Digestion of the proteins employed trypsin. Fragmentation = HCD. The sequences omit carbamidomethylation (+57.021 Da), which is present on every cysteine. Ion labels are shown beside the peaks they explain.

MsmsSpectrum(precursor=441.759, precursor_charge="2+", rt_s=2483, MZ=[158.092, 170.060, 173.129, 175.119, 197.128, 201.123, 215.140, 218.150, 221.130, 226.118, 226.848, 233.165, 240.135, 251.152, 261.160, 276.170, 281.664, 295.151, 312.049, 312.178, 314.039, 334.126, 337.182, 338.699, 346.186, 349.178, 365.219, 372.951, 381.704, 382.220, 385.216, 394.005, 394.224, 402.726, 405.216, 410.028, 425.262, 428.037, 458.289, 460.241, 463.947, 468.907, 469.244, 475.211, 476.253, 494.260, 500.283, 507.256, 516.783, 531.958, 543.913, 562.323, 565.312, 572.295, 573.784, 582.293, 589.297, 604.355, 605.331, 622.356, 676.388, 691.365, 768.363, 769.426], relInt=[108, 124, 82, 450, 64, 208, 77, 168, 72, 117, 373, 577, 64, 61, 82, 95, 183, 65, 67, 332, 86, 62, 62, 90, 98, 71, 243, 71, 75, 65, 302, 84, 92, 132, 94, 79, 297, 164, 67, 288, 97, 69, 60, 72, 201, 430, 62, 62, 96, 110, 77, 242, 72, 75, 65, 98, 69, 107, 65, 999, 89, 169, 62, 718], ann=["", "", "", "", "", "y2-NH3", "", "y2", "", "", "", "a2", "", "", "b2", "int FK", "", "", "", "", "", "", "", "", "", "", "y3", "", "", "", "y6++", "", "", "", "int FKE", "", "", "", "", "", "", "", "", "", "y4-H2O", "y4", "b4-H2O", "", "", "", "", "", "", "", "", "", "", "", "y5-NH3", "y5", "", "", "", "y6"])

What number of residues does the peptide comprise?
It has 7 residues.

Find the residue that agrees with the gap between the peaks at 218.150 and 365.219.
Observed difference: 147.069. Matching residue: phenylalanine (F). Residue mass: 147.068.

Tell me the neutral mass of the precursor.
Subtract 1.00728 from the m/z and multiply the result by 2: 881.503 Da.

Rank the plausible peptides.
LFKEFAK
Reliability: secure
Also possible: none

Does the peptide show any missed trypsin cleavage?
No cut occurred after K3, so the count is 1.

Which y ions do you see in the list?
y2, y3, y4, y5 and y6.